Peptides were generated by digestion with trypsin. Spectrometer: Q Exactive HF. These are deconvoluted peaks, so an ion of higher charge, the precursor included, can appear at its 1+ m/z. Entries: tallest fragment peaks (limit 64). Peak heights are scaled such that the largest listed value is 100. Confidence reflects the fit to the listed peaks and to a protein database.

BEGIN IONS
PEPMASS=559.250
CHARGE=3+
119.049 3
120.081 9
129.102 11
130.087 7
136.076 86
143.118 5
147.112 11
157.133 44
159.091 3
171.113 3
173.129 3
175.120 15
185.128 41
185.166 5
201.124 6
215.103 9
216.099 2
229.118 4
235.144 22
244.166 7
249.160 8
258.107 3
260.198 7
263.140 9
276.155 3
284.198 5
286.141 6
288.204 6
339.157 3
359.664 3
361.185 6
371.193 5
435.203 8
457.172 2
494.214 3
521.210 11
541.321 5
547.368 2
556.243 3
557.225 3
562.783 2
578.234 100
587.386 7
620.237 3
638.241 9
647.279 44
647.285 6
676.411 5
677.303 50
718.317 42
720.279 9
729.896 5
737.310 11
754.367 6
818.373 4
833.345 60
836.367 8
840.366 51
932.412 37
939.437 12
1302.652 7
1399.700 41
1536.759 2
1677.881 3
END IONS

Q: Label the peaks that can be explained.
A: y1 175.120; y3 361.185; y4 521.210; y5 578.234; y6 677.303; y6²⁺ 339.157; y7 840.366; y8 939.437; b6 638.241; b7 737.310; b8 836.367; b6-H2O 620.237; b7-NH3 720.279; b8-H2O 818.373; internal-AV-CO 143.118; internal-AV 171.113; internal-VY-CO 235.144; internal-VY 263.140; internal-DAV 286.141; imm Y 136.076

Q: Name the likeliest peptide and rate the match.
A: YSNSDAVVYVGC[Carbamidomethyl]GER, probability 0.99

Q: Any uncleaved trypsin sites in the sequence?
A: Missed sites: 0.

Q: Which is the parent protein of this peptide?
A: V-type proton ATPase catalytic subunit A (VHA-A, O23654), residues 268 to 282 (shared; other genes: 1).

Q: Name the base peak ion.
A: m/z 578.234 corresponds to y5, i.e. the last 5 residues (GCGER), charge 1+.

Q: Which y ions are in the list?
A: y1, y3, y4, y5, y6, y7 and y8.